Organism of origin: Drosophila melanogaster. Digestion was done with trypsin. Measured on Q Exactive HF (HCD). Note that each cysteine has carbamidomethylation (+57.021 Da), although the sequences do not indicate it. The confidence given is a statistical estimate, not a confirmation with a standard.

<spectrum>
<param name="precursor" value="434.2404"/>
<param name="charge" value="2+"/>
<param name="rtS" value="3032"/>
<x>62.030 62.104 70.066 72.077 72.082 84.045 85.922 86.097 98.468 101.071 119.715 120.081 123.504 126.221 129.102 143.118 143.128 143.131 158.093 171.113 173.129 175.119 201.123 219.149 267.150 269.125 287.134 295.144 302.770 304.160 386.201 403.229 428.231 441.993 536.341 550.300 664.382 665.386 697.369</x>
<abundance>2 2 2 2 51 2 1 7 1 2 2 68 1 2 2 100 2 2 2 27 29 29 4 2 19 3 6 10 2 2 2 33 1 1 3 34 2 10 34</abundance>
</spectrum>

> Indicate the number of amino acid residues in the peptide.
Peptide length = 7 residues.

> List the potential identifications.
AVFFVER
Match confidence: 0.99

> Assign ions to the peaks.
72.08 V immonium, 84.05 E-H2O immonium, 120.08 F immonium, 143.12 a2, 158.09 y1-NH3, 171.11 b2, 175.12 y1, 267.15 int(FF-CO), 287.13 y2-NH3, 295.14 int(FF), 304.16 y2, 386.20 y3-NH3, 403.23 y3, 550.30 y4, 697.37 y5

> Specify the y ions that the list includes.
y1, y2, y3, y4 and y5.

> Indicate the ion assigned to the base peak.
The ion observed at m/z 143.118 is a2. It represents the first 2 residues (AV), charge 1+, minus CO.

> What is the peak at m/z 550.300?
m/z 550.300 is due to y4, that is, the last 4 residues (FVER), charge 1+.